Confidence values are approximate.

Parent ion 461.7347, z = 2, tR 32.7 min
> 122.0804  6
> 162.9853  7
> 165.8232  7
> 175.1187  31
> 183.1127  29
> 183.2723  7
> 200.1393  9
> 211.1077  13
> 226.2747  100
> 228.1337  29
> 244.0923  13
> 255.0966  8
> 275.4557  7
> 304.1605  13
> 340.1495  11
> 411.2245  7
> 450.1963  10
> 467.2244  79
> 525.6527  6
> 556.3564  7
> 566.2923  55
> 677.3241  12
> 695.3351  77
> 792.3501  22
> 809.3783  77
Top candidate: LNEVYER
ID confidence: 99%
Modified residues: none
Error: -0.8 ppm
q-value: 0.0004
Stretches of unproven order: none
Annotation:
- 175.12: y1
- 304.16: y2
- 467.22: y3
- 566.29: y4
- 695.34: y5
- 809.38: y6
- 228.13: b2
- 450.20: y3-17
- 677.32: y5-18
- 792.35: y6-17
- 211.11: b2-17
- 340.15: b3-17
- 200.14: a2
- 244.09: NE internal

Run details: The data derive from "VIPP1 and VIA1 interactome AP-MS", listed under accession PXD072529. Organisms in this study: Synechocystis sp. PCC 6803 and Chlamydomonas reinhardtii. The study identifies interaction partners of the chloroplast protein VIA1 and the thylakoid remodelling factor VIPP1, using FLAG and anti-VIPP1 co-immunoprecipitation with mass spectrometry in Chlamydomonas reinhardtii under standard and high light, in wild type and via1 backgrounds, with bead-only or untagged controls. A FLAG IP of a tagged VIA1 ortholog in Synechocystis sp. PCC 6803 tests conservation. Sample details: extract: co-immunoprecipitation eluate, in-gel trypsin digest. Cleaved with trypsin. Ions fragmented via HCD.